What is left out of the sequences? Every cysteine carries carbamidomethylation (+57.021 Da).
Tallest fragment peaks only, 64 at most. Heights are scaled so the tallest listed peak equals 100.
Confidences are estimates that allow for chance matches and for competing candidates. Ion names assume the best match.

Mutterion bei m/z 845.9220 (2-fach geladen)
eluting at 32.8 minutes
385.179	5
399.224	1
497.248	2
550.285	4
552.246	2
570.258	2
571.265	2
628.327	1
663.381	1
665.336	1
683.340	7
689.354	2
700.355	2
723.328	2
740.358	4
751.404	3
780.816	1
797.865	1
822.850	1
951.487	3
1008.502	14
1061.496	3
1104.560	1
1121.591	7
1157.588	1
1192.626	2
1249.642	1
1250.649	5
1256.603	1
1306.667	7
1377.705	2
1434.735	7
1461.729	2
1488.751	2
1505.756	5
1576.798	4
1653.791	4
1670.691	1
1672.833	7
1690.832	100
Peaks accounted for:
y4	550.285
y5	663.381
y8	951.487
y9	1008.502
y10	1121.591
y11	1192.626
y12	1249.642
y13	1306.667
y14	1377.705
y14^2	689.354
y15	1434.735
y16	1505.756
y17	1576.798
b6	385.179
b9	570.258
b10	683.340
b11	740.358
y10-NH3	1104.560
y16-NH3	1488.751
b9-H2O	552.246
b10-H2O	665.336
precursor	1690.832
Call: GGAAGAGGALGSNSLDFLR 99%
Modifications: none | Error: -8.3 ppm | Intensity explained: 82% | Backbone bonds with an ion: 12 of 18 | Precursor neutral mass: 1689.829 Da | Specificity: one end was not made by the enzyme | Order not shown by the fragments: S12-S14, D16-R19

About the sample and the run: In terms of species, the sample is from Periconia digitata. Experimental condition: strain: Y3 (CNCM I-4278); material: mycelium. Protein cleavage by trypsin. Acquisition instrument: timsTOF Pro.